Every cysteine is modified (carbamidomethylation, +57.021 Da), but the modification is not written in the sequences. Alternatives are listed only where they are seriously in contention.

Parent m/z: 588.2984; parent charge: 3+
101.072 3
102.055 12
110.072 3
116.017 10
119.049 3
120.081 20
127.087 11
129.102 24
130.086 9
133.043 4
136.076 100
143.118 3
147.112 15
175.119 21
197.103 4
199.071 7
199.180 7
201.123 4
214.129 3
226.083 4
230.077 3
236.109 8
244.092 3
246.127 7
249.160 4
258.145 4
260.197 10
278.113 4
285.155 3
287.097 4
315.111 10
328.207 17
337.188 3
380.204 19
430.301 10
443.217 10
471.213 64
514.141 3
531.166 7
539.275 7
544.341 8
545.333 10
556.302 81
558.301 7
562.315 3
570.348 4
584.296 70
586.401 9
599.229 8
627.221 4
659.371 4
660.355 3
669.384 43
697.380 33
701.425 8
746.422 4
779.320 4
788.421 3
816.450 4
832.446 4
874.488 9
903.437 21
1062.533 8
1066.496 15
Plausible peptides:
- RGPCIIYN[+0.9840]EDNGIIK - 60%
- RGPCIIYNEDN[+0.9840]GIIK - 35%
Protein match: Large ribosomal subunit protein uL4 (RPL4, P36578); Measured neutral mass: 1761.873 Da
Identified fragments, assuming the first: 102.06 = Imm-E, 129.10 = y1-18, 130.09 = y1-17, 133.04 = Imm-C(cam), 136.08 = Imm-Y, 147.11 = y1, 197.10 = b2-17, 214.13 = b2, 230.08 = internal-DN, 236.11 = b4(2+), 260.20 = y2, 285.16 = internal-NGI, 287.10 = internal-DNG, 315.11 = internal-GPC, 430.30 = y4, 443.22 = y8-18(2+), 471.21 = b4, 544.34 = y5, 556.30 = a5, 584.30 = b5, 659.37 = y6, 669.38 = a6, 697.38 = b6, 788.42 = y7, 903.44 = y8, 1066.50 = y9

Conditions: Species sampled: Homo sapiens. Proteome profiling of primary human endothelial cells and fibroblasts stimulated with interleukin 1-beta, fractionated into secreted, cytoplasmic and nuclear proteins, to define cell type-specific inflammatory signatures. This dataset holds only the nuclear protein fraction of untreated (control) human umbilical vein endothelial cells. The sample: strain: primary human umbilical vein endothelial cells (HUVEC); material: cells; extract: nuclear protein fraction; treatment: untreated control; method: Q Exactive, data-dependent label-free. Digestion: trypsin. Spectra were acquired by HCD fragmentation.